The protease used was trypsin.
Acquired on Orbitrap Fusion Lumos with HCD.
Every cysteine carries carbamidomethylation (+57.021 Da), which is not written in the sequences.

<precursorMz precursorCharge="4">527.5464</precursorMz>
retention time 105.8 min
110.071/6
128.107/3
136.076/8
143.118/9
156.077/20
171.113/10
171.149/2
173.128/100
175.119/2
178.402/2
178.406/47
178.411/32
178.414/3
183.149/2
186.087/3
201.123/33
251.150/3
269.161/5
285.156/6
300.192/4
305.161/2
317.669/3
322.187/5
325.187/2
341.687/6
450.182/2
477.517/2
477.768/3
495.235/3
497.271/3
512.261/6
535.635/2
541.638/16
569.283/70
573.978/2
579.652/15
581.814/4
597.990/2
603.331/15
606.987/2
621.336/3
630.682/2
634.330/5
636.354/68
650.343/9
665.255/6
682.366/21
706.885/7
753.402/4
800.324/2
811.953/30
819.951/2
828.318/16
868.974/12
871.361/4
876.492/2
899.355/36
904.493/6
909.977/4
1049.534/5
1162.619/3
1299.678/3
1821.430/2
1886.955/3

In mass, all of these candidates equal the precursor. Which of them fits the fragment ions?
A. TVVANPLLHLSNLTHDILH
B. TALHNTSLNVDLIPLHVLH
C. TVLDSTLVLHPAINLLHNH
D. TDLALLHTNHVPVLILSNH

Answer: A (TVVANPLLHLSNLTHDILH). The counts of b and y ions that match are 20 for A, 2 for B, 3 for C and 1 for D.

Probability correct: 99%
Identified fragments: imm. H (110.071) | int. VA-28 (143.118) | y1 (156.077) | int. VA (171.113) | a2 (173.128) | int. AN (186.087) | b2 (201.123) | y2-18 (251.150) | y2 (269.161) | int. VAN (285.156) | b3 (300.192) | y5^2+ (317.669) | int. NPL (325.187) | y17^4+ (477.517) | y17^4+ iso1 (477.768) | y4 (497.271) | y14^3+ (541.638) | y15^3+ (579.652) | y10^2+ (581.814) | y16^3+ (603.331) | y5 (634.330) | y17^3+ (636.354) | y11^2+ (650.343) | y12^2+ (706.885) | y14^2+ (811.953) | y15^2+ (868.974) | y16^2+ (904.493) | y9 (1049.534) | y10 (1162.619) | y11 (1299.678)